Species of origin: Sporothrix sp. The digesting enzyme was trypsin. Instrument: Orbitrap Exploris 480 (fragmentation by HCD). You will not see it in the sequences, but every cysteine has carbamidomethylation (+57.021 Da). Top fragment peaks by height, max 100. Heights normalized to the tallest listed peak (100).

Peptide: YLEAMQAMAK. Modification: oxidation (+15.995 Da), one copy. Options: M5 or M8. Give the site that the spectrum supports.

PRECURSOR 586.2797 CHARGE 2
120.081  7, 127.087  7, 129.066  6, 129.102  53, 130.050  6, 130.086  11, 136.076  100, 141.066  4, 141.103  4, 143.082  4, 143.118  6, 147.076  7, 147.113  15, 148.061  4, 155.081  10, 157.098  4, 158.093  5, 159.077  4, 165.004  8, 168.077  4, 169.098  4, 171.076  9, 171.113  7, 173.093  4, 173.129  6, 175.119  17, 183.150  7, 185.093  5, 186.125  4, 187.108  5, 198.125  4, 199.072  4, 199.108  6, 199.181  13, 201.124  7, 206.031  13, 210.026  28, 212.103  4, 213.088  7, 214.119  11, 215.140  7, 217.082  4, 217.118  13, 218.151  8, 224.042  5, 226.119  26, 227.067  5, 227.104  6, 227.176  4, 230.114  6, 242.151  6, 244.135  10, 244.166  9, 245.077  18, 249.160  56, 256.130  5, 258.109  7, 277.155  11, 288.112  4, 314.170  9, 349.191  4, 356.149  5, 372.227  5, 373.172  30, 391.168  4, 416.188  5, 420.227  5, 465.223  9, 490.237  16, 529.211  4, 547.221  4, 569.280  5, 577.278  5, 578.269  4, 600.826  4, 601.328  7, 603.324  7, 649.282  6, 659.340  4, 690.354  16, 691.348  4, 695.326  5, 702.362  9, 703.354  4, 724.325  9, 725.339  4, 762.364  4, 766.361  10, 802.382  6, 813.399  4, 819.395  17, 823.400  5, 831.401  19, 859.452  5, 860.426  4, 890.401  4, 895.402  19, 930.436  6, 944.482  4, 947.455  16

YLEAM[Oxidation]QAMAK, modified at M5. A modification at M5 accounts for y3 at 349.191 and y4 at 420.227, whereas one at M8 does not.

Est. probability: 99%
Peak labels: 136.076 is immonium Y; 249.160 is a2; 129.102 is y1-18; 831.401 is y8-64; 895.402 is y8; 147.113 is y1; 130.086 is y1-17; 277.155 is b2; 766.361 is y7; 702.362 is y7-64; 314.170 is internal LEA; 218.151 is y2; 201.124 is y2-17; 420.227 is y4; 695.326 is y6; 577.278 is precursor-18^2; 349.191 is y3